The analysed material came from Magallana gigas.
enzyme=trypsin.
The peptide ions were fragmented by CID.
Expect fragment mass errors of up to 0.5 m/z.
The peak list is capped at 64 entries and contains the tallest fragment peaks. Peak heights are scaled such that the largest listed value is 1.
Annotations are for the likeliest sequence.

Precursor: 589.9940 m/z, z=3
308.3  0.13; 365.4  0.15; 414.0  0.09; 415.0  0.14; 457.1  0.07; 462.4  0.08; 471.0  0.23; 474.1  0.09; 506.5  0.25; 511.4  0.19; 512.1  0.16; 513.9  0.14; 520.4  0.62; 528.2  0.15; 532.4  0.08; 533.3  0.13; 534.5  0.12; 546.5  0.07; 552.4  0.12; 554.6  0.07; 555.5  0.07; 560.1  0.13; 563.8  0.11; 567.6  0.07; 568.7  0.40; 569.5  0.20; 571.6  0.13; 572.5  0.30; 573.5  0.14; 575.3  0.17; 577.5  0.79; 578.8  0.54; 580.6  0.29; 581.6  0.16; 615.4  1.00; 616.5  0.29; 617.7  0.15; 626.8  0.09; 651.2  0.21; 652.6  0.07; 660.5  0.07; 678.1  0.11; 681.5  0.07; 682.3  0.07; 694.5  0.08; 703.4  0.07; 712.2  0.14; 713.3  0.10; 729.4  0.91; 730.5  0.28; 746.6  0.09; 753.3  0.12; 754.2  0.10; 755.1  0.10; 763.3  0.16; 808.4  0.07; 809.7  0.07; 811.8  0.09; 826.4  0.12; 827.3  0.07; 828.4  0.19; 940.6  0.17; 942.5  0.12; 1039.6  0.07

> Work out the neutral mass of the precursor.
1766.960 Da, the result of (m/z minus 1.00728) times 3.

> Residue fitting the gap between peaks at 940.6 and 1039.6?
Peak-to-peak difference 99.0; matches valine (V), residue mass 99.1.

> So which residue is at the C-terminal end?
Lysine (K).

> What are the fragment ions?
m/z 615.4: y5
m/z 308.3: y5++
m/z 729.4: y6 +N
m/z 365.4: y6++
m/z 828.4: y7 +V
m/z 415.0: y7++
m/z 942.5: y8 +N
m/z 528.2: y9++ +L
m/z 826.4: b7
m/z 414.0: b7++
m/z 940.6: b8 +N
m/z 471.0: b8++
m/z 1039.6: b9 +V
m/z 520.4: b9++
m/z 577.5: b10++ +N
m/z 755.1: b13++ +PEE
m/z 811.8: b14++ +L
m/z 681.5: b12-H2O++
m/z 568.7: b10-H2O++ or b10-NH3++
m/z 616.5: y5 isotope
m/z 730.5: y6 isotope
m/z 827.3: b7 isotope

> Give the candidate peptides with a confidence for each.
1. VLHYLSLNVNPEELK, 0.99

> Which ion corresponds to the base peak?
Ion: y5. m/z: 615.4. Corresponds to the last 5 residues (PEELK), charge 1+.